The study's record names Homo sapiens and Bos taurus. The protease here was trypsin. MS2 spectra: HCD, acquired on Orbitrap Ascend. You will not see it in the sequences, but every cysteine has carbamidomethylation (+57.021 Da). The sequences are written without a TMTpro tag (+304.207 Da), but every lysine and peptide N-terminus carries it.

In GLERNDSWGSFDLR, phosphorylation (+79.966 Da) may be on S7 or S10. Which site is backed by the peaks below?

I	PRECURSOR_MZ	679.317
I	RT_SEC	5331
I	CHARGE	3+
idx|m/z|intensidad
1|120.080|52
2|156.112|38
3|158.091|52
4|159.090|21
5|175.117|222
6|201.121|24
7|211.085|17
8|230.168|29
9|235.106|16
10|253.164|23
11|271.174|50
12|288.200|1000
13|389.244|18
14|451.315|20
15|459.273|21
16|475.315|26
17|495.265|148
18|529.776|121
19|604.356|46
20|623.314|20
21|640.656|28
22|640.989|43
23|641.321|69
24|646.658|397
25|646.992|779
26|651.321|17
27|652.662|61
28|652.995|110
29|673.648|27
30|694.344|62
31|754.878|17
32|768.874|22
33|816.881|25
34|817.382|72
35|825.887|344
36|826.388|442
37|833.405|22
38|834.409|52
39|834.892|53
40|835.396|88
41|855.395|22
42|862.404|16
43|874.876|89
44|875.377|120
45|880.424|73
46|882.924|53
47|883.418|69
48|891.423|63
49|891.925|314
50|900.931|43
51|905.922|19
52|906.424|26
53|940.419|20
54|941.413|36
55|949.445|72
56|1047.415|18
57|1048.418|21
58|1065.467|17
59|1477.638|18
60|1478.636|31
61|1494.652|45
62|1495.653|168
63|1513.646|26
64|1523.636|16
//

Site: S7. Peptide: GLERNDS(ph)WGSFDLR. The ions y6 at 694.344 and y7 at 880.424 fit S7 and not S10.

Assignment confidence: very strong
Fragment matches: 288.20 [y2]; 646.99 [parent-H3PO4+++ isotope]; 826.39 [b12-H3PO4++ isotope]; 646.66 [parent-H3PO4+++]; 825.89 [b12-H3PO4++]; 175.12 [y1]; 495.27 [b6++]; 529.78 [b7-H3PO4++]; 875.38 [b12++ isotope]; 874.88 [b12++]; 880.42 [y7]; 949.45 [y8-H3PO4]; 694.34 [y6]; 158.09 [y1-NH3]; 120.08 [F immonium]; 271.17 [y2-NH3]; 604.36 [b3]; 673.65 [parent-NH3+++]; 475.32 [b2]; 1048.42 [y8 isotope]; 159.09 [W immonium]; 1047.42 [y8]; 651.32 [b9-H3PO4++]; 862.40 [y7-H2O]; 235.11 [int(SF)]